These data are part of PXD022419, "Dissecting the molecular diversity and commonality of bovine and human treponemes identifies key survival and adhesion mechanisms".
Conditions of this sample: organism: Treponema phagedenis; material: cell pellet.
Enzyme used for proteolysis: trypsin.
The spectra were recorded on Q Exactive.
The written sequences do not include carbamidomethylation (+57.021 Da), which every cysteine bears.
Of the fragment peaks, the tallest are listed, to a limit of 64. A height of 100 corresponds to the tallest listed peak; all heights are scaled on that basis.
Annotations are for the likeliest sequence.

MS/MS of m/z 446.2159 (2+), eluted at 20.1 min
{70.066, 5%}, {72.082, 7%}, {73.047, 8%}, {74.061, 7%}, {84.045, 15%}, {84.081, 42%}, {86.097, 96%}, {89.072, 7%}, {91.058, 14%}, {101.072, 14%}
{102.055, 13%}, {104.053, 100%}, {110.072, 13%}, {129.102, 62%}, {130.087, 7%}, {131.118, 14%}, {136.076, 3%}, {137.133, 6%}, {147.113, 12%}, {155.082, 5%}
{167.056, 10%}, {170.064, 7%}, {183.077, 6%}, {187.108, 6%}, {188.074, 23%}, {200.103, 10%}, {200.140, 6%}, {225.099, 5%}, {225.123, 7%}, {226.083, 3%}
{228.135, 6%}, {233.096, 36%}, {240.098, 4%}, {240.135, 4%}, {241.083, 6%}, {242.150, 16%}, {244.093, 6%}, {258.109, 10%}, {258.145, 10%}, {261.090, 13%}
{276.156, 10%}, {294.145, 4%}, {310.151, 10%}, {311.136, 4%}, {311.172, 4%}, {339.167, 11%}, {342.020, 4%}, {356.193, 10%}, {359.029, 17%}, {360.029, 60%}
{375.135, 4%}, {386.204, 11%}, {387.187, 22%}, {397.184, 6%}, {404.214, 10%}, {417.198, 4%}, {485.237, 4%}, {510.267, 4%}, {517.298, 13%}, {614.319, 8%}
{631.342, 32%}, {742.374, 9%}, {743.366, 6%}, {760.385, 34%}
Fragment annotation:
- Imm-E-18, 84.045
- Imm-K-17, 84.081
- Imm-L/I, 86.097
- Imm-Q, 101.072
- Imm-E, 102.055
- Imm-M, 104.053
- y1-18, 129.102
- y1-17, 130.087
- y1, 147.113
- NL-28 internal, 200.140
- EN-18 internal, 226.083
- NL internal, 228.135
- a2, 233.096
- QE-18 internal, 240.098
- LQ internal, 242.150
- EN internal, 244.093
- QE internal, 258.109
- y2-18, 258.145
- b2, 261.090
- y2, 276.156
- NLQ internal, 356.193
- b3, 375.135
- y3-18, 386.204
- y3-17, 387.187
- y3, 404.214
- ENLQ internal, 485.237
- y4, 517.298
- y5-17, 614.319
- y5, 631.342
- y6-18, 742.374
- y6, 760.385
Sequence: MENLQEK
Confidence: firm, 99%
Modifications: none; Monoisotopic mass: 890.4168 Da; Mass error: +0.5 ppm; Matched intensity: 68%; Neutral mass: 890.417 Da; Residues the ladder does not order: none